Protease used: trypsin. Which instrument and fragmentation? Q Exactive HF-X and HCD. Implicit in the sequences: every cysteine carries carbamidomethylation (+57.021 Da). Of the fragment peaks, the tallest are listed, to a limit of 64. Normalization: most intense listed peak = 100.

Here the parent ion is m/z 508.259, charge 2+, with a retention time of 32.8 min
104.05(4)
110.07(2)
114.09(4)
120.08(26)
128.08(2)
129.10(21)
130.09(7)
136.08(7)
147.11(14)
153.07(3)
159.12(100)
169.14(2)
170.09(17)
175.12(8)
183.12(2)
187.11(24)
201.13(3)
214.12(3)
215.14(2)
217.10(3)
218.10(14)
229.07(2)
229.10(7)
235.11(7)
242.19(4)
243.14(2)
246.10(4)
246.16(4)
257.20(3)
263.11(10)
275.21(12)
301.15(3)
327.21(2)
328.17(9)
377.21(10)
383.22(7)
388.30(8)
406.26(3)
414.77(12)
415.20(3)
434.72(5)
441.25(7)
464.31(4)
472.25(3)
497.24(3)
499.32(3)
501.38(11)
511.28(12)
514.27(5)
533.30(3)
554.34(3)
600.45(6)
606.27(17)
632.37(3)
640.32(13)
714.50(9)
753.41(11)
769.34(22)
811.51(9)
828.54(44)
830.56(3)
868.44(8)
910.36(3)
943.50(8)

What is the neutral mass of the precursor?
M = (m/z − 1.00728) × 2 = 1014.503 Da.

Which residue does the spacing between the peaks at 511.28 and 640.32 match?
The difference is 129.04, which corresponds to glutamate (E), residue mass 129.04.

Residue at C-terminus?
Arginine, R.

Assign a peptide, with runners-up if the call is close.
#1 FDLEQHAR - 99%

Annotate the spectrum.
120.08 (imm(F)), 640.32 (y5), 511.28 (y4), 753.41 (y6), 263.11 (b2), 377.21 (y6 2+), 868.44 (y7), 175.12 (y1), 383.22 (y3), 235.11 (a2), 434.72 (y7 2+), 246.16 (y2), 110.07 (imm(H))

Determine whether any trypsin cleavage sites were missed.
There are none.

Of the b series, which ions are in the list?
b2.